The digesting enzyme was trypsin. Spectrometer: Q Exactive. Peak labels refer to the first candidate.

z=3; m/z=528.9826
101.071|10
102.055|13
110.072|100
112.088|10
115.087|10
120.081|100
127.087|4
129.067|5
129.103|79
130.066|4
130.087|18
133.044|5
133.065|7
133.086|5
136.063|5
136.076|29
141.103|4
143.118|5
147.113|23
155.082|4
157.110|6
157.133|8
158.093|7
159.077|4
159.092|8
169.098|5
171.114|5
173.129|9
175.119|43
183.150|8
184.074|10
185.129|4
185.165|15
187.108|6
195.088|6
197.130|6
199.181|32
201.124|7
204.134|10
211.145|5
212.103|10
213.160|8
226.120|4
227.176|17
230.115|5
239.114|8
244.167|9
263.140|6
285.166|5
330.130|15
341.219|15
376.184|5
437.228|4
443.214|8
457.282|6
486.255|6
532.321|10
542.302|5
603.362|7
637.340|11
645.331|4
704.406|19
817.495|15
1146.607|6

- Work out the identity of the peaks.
  175.12 [y(1)], 532.32 [y(5)], 603.36 [y(6)], 704.41 [y(7)], 817.50 [y(8)], 1146.61 [y(11)], 227.18 [b(2)], 157.11 [y(1)-H2O], 158.09 [y(1)-NH3], 199.18 [a(2)], 112.09 [immonium R-NH3]

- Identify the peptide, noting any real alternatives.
  ILIVDDVITAGTAKR 0.99

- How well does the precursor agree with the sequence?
  A theoretical m/z of 528.9822 puts the error at +0.8 ppm.

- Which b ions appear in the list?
  b2.

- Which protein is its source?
  Orotate phosphoribosyltransferase (ura-5, Q7RVF7), residues 131 to 145.